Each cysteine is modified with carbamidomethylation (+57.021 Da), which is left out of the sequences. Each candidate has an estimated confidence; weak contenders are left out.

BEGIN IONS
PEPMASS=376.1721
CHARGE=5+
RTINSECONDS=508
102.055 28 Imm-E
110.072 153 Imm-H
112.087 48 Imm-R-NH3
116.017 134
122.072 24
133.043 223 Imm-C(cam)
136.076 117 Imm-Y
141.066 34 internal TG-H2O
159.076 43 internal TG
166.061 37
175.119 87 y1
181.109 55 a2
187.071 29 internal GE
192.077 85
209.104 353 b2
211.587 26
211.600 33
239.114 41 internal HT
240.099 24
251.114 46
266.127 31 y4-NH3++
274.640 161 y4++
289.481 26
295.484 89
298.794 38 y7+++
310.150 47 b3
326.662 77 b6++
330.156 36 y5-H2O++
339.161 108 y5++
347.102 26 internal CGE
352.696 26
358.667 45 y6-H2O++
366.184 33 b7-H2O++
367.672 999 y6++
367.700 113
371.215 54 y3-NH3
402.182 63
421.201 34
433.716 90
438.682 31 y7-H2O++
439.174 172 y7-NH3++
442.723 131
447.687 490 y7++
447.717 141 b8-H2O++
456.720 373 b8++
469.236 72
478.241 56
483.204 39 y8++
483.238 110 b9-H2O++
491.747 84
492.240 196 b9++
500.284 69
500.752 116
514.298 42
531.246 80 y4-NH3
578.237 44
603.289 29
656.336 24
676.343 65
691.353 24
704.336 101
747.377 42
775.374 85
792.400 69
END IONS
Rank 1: AHTGERPYACGECGRR
Certainty: almost certain, 99%
Other contenders: -
Chemical formula: C74H117N29O25S2 | Calculated monoisotopic mass: 1875.8217 Da | Precursor error: +1.3 ppm | Matched intensity: 70% | Stretches of unproven order: A1-H2, G4-R6, P7-Y8, C13-R15

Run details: Source organism: Homo sapiens. Experimental condition: strain: U2OS; material: cells; method: Q Exactive HF; fraction: F3. Digestion: trypsin. Fragmentation method: HCD.